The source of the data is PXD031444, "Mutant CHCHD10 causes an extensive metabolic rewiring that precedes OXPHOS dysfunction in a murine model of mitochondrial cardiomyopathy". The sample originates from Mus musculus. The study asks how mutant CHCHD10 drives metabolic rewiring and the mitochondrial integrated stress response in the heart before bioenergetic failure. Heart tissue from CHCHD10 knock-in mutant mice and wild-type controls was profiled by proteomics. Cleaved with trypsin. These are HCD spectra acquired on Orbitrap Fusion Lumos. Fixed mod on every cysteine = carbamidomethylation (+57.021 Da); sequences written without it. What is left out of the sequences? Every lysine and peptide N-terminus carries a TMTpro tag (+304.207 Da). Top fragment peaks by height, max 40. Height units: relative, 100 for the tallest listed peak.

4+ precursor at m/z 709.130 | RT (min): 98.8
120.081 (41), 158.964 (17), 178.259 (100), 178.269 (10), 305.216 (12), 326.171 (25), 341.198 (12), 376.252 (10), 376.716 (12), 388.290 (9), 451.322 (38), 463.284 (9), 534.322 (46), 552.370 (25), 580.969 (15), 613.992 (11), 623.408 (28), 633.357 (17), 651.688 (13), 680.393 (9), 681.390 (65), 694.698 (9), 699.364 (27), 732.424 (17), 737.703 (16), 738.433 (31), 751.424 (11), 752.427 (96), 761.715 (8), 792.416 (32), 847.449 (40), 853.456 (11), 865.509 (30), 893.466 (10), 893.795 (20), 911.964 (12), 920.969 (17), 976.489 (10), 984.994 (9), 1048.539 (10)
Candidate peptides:
#1 ASAFALQEQPVVNAVIDDATK and a calcium ion in place of two protons (+37.947 Da), position not fixed by the fragments (prob. 0.90)
Protein: Dihydrolipoyllysine-residue succinyltransferase component of 2-oxoglutarate dehydrogenase complex, mitochondrial (Dlst, Q9D2G2)
Species: Mus musculus
Interpreted peaks: F immonium at 120.081; intact tag at 305.216; b1 at 376.252; y1 at 451.322; b2 at 463.284; b3 at 534.322; y2 at 552.370; y3 at 623.408; b4 at 681.390; y4 at 738.433; b5 at 752.427; y5 at 853.456; b6 at 865.509; y14-18(2+) at 911.964; y14(2+) at 920.969; y15-17(2+) at 976.489; y15(2+) at 984.994